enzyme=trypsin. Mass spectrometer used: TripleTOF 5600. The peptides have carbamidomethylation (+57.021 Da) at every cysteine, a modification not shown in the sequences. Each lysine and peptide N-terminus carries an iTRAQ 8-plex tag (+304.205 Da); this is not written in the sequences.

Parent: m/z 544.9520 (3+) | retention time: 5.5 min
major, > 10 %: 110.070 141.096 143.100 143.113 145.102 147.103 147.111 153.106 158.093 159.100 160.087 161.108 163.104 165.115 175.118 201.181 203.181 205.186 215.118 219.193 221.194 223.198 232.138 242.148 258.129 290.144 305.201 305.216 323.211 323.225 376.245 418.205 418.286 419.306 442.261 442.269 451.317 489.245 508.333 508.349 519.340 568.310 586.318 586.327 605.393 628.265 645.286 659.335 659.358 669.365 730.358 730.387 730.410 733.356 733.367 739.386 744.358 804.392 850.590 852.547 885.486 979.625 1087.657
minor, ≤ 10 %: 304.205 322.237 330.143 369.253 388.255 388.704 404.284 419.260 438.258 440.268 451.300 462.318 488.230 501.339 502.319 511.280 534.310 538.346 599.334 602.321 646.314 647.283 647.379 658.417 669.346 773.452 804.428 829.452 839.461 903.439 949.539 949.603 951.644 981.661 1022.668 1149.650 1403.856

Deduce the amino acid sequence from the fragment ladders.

A neutral mass of 1631.834 Da follows from the precursor at m/z 544.9520 with charge 3+.

y ladder from the C-terminus, baseline water + proton = 19.018:
y1 175.118: +156.100 = R
y2 232.138: +57.020 = G
y? 418.205: +186.067 = a gap consistent with W, or A + D, or E + G
y? 489.245: +71.040 = A
y? 602.321: +113.076 = L/I
y? 659.358: +57.037 = G
y? 730.387: +71.029 = A
y? 829.452: +99.065 = V
What is left from the last y ion to MH+: 803.39 = residues not identified by this step

b series from the N-terminal end, starting value H+ (1.007):
b1 442.269: +441.262 = H with the terminal +304.21
b3 586.327: +144.058 = a gap consistent with G + S
b4 733.356: +147.029 = M(+15.99)
b5 804.392: +71.036 = A

Sequence with mass gaps: H<144.058>M(+15.99)AVAGLA<186.067>GR. L is written for L/I.

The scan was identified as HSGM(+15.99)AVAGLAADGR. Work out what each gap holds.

144.058 = SG (calculated 144.053)
186.067 = AD (calculated 186.064)
The whole peptide comes to 1631.836 Da, against 1631.834 measured.

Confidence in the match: very high, 99%
Assignments: 110.070 H immonium; 158.093 y1-NH3; 175.118 y1; 232.138 y2; 242.148 internal AVA; 330.143 y3-NH3; 418.205 y4; 442.269 b1; 489.245 y5; 568.310 b3-H2O; 586.327 b3; 602.321 y6; 659.358 y7; 730.387 y8; 733.356 b4; 804.392 b5; 829.452 y9; 839.461 b6-CH4SO